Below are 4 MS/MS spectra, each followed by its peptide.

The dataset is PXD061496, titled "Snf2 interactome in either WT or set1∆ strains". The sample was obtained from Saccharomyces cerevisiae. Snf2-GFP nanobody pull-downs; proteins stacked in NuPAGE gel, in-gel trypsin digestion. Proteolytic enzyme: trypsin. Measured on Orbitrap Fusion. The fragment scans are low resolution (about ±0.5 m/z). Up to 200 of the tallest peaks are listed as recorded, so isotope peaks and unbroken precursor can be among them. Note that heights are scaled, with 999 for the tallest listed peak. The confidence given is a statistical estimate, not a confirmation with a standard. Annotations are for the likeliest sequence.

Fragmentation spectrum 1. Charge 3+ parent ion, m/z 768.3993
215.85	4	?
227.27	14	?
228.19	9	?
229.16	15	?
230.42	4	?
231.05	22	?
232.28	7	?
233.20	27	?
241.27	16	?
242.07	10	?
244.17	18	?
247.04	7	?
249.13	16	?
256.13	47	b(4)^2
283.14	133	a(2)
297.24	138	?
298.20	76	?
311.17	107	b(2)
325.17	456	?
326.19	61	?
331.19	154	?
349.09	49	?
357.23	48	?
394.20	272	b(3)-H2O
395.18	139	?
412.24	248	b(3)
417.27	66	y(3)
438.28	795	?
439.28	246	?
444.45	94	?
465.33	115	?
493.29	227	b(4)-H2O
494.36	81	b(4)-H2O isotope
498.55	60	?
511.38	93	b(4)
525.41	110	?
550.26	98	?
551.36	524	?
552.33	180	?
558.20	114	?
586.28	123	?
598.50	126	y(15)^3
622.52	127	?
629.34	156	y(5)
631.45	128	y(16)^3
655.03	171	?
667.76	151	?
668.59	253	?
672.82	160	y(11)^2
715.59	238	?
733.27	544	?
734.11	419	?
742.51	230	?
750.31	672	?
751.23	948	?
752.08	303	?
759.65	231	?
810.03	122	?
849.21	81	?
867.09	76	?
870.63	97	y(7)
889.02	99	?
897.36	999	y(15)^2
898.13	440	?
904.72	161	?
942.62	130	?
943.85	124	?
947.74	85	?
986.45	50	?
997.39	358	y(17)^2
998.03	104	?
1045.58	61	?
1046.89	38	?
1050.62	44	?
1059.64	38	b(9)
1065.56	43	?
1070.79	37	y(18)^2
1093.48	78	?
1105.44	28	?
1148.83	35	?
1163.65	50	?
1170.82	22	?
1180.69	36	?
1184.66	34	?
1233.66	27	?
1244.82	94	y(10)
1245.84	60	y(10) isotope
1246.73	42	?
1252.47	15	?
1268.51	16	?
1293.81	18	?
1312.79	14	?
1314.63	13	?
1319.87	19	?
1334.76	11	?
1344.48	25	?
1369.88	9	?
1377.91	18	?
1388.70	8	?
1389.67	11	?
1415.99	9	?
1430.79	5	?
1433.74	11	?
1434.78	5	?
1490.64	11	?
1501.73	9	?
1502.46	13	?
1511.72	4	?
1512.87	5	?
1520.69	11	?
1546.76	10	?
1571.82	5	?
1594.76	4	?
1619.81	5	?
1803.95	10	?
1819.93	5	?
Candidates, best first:
* YFTVPTNHVPNYIKPDLER	0.99
Modifications: none
Neutral mass: 2302.176 Da
Order not shown by the fragments: P5-H8, P10-Y12, I13-K14, P15-D16, L17-R19

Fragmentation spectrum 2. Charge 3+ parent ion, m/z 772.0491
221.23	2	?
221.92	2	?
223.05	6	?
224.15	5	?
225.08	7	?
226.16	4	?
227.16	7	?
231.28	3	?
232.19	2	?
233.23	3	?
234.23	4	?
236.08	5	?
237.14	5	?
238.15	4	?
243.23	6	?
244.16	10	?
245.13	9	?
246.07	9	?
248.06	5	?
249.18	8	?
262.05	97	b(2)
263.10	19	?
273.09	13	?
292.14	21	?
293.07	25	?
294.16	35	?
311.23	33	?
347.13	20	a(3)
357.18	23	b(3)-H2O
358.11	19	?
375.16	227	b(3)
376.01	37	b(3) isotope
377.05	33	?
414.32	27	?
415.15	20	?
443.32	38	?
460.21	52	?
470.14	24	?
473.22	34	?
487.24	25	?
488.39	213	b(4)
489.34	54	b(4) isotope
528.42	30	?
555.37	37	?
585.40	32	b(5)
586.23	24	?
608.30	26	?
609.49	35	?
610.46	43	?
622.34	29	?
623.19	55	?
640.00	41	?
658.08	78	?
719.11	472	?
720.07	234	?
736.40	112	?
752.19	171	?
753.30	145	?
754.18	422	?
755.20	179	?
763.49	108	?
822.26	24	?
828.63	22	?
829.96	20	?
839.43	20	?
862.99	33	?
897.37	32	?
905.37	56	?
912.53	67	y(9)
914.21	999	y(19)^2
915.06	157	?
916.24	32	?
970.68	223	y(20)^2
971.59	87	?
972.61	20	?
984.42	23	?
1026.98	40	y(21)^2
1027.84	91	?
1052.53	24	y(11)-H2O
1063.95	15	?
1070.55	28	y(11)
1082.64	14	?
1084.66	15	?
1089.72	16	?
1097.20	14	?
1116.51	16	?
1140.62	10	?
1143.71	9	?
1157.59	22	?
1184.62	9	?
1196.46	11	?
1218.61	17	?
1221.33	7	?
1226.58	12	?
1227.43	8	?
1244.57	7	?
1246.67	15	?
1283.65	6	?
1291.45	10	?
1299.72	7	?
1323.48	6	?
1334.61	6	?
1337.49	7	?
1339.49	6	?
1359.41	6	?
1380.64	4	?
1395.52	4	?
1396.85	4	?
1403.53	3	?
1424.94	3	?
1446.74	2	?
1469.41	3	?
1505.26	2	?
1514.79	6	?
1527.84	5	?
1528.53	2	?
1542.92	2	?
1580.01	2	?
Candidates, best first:
* M(+15.99)NLLPSTPSSISSAGSPNTAHTK	0.90
Modifications: oxidation on M1
Neutral mass: 2313.125 Da
Order not shown by the fragments: M1-N2, S6-S12, S13-A14, G15-K23

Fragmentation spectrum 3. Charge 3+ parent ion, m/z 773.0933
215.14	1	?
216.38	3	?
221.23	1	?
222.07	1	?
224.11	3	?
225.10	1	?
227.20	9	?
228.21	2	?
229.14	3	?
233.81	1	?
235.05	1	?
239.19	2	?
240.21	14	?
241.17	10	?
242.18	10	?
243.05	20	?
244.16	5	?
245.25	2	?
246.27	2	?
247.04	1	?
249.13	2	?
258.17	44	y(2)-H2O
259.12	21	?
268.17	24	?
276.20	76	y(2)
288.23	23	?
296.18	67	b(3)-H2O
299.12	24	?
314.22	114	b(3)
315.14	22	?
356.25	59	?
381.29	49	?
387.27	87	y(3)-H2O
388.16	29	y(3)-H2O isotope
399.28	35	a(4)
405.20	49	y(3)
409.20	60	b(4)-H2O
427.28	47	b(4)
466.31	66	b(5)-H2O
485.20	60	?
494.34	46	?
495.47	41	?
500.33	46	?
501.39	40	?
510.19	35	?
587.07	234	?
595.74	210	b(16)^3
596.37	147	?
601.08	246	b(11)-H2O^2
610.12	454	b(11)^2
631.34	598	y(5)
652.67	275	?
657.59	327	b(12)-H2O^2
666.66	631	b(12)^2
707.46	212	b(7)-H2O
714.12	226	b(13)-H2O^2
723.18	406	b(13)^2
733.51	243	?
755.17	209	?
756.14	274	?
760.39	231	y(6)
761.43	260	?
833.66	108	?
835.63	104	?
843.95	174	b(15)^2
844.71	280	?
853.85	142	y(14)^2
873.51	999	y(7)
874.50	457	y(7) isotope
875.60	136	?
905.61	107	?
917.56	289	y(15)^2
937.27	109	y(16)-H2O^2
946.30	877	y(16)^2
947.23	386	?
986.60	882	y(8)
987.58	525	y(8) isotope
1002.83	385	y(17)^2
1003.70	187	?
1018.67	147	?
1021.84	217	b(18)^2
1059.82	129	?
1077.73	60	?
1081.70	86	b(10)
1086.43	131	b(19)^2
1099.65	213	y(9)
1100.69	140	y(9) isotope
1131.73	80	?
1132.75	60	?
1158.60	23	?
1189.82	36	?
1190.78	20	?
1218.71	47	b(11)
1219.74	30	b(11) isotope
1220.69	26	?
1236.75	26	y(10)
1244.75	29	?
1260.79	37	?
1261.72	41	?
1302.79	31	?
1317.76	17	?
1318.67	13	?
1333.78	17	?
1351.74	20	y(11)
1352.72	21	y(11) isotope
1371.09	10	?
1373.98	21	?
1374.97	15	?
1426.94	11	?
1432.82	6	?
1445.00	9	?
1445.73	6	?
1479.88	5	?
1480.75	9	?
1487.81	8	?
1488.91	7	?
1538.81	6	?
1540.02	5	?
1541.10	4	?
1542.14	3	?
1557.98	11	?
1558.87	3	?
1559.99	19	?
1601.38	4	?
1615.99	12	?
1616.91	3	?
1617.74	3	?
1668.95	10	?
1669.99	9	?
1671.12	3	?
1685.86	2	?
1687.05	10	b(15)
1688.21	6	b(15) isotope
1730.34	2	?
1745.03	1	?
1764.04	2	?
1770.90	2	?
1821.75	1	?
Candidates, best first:
* EALLGQLLKDHLIIEPEEEK	0.99
Modifications: none
Neutral mass: 2316.258 Da
Order not shown by the fragments: E1-L3, L7-K9

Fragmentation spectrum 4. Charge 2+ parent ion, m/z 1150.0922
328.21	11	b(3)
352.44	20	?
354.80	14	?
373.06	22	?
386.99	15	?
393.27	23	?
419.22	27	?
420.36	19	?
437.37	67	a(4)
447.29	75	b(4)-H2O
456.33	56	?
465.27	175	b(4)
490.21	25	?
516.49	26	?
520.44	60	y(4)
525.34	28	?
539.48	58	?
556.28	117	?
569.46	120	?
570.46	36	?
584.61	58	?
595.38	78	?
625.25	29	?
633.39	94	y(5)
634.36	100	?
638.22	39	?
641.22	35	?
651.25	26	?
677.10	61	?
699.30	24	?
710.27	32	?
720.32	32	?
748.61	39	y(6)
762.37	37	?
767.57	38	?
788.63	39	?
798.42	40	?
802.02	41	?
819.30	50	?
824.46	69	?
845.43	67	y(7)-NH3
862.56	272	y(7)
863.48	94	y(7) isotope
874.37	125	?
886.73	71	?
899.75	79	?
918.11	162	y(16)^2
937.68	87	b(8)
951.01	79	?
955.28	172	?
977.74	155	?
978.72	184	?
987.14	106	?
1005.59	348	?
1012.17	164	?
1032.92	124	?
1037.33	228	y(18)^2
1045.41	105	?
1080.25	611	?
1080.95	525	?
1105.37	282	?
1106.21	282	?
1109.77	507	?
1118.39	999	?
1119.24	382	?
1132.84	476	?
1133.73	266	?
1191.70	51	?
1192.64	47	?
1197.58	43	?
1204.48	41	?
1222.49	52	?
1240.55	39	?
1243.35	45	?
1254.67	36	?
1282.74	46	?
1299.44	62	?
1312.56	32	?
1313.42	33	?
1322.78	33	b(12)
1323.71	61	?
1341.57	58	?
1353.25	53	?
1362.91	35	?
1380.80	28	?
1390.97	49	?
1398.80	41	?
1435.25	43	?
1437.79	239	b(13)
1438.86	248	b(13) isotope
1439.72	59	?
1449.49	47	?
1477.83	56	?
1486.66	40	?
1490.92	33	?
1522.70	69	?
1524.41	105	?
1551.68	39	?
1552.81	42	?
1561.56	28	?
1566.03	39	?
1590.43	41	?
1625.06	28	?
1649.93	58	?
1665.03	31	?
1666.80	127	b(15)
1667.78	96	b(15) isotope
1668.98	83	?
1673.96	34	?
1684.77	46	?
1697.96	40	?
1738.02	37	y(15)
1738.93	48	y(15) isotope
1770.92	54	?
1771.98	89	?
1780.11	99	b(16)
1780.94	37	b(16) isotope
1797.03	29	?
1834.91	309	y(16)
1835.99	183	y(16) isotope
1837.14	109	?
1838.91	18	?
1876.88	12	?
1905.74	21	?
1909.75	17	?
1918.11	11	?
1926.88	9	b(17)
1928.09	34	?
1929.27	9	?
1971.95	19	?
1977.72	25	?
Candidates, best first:
* IITHPNFNGNTLDNDIM(+15.99)LIK	0.98
Modifications: oxidation on M17
Neutral mass: 2298.170 Da
Order not shown by the fragments: N6-N8, G9-L12, L18-K20